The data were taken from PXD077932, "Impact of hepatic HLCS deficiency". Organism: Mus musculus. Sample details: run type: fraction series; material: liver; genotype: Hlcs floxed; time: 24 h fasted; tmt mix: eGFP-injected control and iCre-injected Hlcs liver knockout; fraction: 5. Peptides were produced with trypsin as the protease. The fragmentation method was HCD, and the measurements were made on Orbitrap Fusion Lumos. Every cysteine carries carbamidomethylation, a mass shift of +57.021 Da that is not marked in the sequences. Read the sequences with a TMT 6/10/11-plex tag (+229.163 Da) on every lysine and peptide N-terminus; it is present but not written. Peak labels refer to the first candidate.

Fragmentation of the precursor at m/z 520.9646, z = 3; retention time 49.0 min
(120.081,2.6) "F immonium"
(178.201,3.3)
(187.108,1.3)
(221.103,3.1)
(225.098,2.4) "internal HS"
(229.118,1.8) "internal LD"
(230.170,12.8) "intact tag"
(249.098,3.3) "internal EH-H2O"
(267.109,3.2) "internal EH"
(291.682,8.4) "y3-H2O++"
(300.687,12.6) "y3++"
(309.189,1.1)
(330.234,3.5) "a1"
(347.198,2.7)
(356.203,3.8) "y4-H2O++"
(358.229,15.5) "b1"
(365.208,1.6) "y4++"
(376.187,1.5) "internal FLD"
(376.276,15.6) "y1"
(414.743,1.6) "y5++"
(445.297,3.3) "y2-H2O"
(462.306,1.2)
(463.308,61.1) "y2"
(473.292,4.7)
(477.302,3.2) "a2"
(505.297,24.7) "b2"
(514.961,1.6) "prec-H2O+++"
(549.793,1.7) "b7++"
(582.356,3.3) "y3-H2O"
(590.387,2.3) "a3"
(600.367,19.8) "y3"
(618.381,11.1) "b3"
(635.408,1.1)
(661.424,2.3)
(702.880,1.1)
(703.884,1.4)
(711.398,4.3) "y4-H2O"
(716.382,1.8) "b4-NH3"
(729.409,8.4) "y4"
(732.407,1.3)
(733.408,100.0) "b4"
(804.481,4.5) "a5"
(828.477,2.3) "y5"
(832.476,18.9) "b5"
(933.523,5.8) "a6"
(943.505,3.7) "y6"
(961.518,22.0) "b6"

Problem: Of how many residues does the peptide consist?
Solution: It has 9 residues.

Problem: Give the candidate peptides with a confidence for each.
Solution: QFLDVEHSK
Probability correct: 0.99
Runners-up: n/a

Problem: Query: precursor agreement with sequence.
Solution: The theoretical m/z is 520.9644, which gives an error of +0.4 ppm.

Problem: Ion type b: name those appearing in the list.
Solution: b1, b2, b3, b4, b5, b6 and b7.

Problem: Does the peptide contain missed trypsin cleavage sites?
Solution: There are none.